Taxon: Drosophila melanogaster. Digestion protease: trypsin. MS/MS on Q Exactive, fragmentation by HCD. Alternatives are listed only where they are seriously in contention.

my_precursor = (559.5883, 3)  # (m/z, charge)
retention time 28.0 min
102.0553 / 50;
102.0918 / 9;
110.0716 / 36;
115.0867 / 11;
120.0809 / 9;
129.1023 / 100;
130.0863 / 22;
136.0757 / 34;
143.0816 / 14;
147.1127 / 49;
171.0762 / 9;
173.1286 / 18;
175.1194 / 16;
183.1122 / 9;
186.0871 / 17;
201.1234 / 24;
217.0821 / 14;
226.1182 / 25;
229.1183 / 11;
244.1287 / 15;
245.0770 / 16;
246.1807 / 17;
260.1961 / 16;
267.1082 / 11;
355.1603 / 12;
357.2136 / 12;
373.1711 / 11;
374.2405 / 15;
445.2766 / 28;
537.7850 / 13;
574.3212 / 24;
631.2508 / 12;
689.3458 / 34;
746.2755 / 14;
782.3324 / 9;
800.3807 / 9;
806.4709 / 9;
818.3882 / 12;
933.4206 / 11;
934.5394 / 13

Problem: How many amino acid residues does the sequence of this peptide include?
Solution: Residue count: 14.

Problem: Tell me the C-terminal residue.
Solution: K = lysine.

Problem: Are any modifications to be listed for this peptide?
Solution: No.

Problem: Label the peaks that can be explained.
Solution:
  147.1127 y1
  260.1961 y2
  374.2405 y3
  445.2766 y4
  574.3212 y5
  689.3458 y6
  818.3882 y7
  933.4206 y8
  782.3324 y13++
  229.1183 b2
  357.2136 b3
  129.1023 y1-H2O
  130.0863 y1-NH3
  800.3807 y7-H2O
  201.1234 a2
  355.1603 int DKE-H2O
  373.1711 int DKE
  102.0553 Imm-E

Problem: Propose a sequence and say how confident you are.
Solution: IDKEEEDEDEANLK (confidence 99%)

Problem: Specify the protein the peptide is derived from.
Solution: General transcription and DNA repair factor IIH helicase/translocase subunit XPB (hay, Q02870), residues 269 to 282.

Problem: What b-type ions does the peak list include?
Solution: b2 and b3.

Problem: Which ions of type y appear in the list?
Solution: y1, y2, y3, y4, y5, y6, y7, y8 and y13.

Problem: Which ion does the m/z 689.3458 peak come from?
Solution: Assignment for m/z 689.3458: y6, i.e. the last 6 residues (DEANLK), charge 1+.